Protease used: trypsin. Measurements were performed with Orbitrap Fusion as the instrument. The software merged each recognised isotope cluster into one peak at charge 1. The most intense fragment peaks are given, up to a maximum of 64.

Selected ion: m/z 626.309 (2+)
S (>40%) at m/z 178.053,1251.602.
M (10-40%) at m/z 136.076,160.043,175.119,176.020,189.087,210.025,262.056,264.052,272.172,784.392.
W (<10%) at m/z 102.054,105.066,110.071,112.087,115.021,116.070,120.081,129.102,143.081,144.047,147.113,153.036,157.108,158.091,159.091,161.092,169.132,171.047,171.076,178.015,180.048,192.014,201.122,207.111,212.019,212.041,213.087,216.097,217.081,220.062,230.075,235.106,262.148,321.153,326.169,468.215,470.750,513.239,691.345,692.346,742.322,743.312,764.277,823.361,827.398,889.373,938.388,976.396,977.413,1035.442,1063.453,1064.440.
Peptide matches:
#1 (-17.03)-QAERPVYSYR | strong
Molecular formula: C56H82N16O17; Calculated mass: 1250.6044 Da; Intensity explained: 30%; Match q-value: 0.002; Observed mass: 1250.603 Da
Ion assignments:
175.119 y1
784.392 y6
470.750 y7 2+
468.215 b4
827.398 b7
157.108 y1-H2O
158.091 y1-NH3
321.153 y2-NH3
1251.602 precursor
102.054 imm. E
112.087 imm. R-NH3
136.076 imm. Y